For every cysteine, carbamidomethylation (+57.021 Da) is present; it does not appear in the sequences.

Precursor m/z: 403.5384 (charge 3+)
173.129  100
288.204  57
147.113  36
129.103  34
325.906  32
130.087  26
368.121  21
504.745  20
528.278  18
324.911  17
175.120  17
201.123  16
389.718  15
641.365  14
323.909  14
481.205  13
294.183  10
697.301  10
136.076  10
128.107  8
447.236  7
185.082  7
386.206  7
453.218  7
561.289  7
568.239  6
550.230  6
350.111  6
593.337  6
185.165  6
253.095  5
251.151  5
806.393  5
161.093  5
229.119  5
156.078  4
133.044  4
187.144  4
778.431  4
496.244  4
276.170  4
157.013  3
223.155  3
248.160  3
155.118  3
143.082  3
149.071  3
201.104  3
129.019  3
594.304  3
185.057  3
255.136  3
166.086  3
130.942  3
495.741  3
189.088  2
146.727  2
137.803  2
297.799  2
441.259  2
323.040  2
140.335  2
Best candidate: SLDDHISFFK 0.99
Theoretical neutral mass: 1207.5873 Da
Mass error: +5.0 ppm
Intensity explained: 57%
Bond coverage: 8 of 9
Measured neutral mass: 1207.593 Da
Ion assignments:
147.113 y1
294.183 y2
528.278 y4
641.365 y5
778.431 y6
389.718 y6^2
447.236 y7^2
504.745 y8^2
561.289 y9^2
201.123 b2
568.239 b5
129.103 y1-H2O
130.087 y1-NH3
276.170 y2-H2O
495.741 y8-H2O^2
550.230 b5-H2O
173.129 a2
223.155 HI-CO internal
229.119 LD internal
251.151 HI internal
253.095 DH internal
368.121 DDH internal
481.205 LDDH internal

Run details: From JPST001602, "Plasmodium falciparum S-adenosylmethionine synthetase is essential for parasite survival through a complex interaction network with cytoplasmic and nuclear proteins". Conditions of this sample: organism: Plasmodium falciparum; strain: NF54; extract: streptavidin pull-down of biotinylated proteins; method: nanoLC-MS/MS Orbitrap Exploris 480 DDA positive mode. Cleaved with trypsin. Ion dissociation was performed by HCD.